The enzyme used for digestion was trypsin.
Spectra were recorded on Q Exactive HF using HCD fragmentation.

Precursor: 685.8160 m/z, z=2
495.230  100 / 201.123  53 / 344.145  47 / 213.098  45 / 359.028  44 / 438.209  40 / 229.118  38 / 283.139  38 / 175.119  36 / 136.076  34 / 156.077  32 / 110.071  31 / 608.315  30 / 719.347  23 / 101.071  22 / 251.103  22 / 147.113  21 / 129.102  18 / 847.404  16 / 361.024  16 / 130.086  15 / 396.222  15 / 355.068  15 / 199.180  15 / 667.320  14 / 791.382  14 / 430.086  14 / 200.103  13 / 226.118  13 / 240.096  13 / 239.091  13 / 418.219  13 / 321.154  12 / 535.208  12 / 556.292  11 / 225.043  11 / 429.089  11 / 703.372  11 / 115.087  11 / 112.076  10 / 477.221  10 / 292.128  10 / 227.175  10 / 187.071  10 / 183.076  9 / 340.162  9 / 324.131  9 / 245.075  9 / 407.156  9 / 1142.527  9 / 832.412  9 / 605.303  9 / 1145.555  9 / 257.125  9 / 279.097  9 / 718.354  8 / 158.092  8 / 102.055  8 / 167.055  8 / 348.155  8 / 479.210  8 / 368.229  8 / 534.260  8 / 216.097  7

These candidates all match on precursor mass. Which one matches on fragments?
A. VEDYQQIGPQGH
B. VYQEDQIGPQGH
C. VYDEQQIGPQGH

(A)
b and y ions matched to peaks: 8 for A, 5 for B and 5 for C.

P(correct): 99%
Ions assigned:
- y5, 495.230
- a2, 201.123
- b3, 344.145
- y2, 213.098
- y4, 438.209
- b2, 229.118
- GPQ internal, 283.139
- immonium Y, 136.076
- y1, 156.077
- immonium H, 110.071
- y6, 608.315
- y7-NH3, 719.347
- immonium Q, 101.071
- DY-CO internal, 251.103
- y8-NH3, 847.404
- QIGP internal, 396.222
- PQ internal, 226.118
- YQ internal, 292.128
- GPQG internal, 340.162
- y3-NH3, 324.131
- ED internal, 245.075
- DYQ internal, 407.156
- y10, 1142.527
- QQ internal, 257.125
- DY internal, 279.097
- immonium E, 102.055